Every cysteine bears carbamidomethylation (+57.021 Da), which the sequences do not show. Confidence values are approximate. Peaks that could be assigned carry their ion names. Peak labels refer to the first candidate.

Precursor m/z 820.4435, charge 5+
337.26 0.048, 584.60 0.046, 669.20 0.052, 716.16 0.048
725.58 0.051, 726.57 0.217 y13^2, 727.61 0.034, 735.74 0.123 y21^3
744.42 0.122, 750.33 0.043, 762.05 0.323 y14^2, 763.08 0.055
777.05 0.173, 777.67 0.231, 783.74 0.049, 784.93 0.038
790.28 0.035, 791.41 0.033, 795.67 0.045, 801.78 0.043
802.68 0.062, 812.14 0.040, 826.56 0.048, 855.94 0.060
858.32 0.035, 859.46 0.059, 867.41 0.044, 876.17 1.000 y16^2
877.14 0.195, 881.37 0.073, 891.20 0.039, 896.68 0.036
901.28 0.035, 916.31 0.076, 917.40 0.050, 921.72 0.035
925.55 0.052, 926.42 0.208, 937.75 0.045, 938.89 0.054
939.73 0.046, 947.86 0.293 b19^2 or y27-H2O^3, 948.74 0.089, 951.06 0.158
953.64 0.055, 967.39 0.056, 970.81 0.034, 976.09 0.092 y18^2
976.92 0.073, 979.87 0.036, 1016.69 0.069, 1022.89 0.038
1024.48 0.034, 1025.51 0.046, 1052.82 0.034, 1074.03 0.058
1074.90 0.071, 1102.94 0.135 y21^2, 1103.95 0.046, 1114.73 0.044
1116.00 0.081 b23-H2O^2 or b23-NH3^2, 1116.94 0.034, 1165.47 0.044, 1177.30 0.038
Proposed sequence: ALIVTADANEAVALSARNIPGVTVVEAN[+0.9840]GINVLDVVNHEK picked at isotope +1
ID confidence: moderate
Competing matches: ALIVTADANEAVALSARNIPGVTVVEANGIN[+0.9840]VLDVVNHEK picked at isotope +1 [very low]
Source protein: Large ribosomal subunit protein uL4 (rplD, P42921) | Protein positions: 152-191

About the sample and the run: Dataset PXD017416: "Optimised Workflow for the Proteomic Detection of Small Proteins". Sample species: Bacillus subtilis subsp. subtilis str. 168. Cells sonicated; optional small-protein enrichment on 8.5 nm pore styrene-divinylbenzene resin; TCEP/iodoacetamide; digestion with trypsin, Lys-C or Arg-C (RapiGest in main experiment); C18 tips; nanoLC C18 20 cm; top20 CID on Orbitrap Elite or top10 HCD on Q Exactive. The sample: strain: 168 trp+; material: cells (intracellular proteins); extract: Lys-C digest; method: LTQ Orbitrap Elite, CID. The proteins underwent trypsin digestion. Fragmentation was carried out by CID. The fragment scans are low resolution (about ±0.5 m/z).